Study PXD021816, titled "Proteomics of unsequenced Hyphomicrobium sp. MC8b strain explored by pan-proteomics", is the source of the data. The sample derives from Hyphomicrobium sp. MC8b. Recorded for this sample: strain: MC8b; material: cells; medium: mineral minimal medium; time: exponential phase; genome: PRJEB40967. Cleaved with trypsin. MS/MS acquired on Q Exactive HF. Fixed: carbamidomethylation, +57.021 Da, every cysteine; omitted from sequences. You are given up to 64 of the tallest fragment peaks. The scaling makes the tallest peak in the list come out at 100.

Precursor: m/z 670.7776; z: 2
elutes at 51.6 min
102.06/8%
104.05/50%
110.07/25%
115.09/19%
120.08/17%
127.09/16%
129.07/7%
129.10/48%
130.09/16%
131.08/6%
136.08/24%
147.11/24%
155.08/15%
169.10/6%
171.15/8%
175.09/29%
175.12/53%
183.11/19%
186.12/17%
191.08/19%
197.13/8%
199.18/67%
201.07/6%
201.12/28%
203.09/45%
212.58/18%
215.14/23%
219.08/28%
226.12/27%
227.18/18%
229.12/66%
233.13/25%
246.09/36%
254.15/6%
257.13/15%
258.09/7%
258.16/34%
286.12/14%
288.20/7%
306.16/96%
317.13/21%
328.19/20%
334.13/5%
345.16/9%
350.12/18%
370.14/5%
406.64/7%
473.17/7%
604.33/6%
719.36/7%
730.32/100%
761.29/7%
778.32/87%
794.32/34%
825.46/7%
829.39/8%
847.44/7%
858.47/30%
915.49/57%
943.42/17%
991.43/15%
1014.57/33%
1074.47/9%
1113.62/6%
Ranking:
1. MAM(ox)NVPMEDMR (prob. 55%)
2. M(ox)AMNVPMEDMR (prob. 45%)
Source protein: Serine--glyoxylate aminotransferase (SAMN04488557_3114, A0A1I7NRR5) | Protein positions: 21-31
Explained peaks, taking the likeliest candidate: y1 (175.12), y2 (306.16), y6 (778.32), y8 (991.43), b2 (203.09), b3 (350.12), y9-CH4SO (1074.47), b3-CH4SO (286.12), a2 (175.09), int(PMED) (473.17), immonium E (102.06), immonium M (104.05)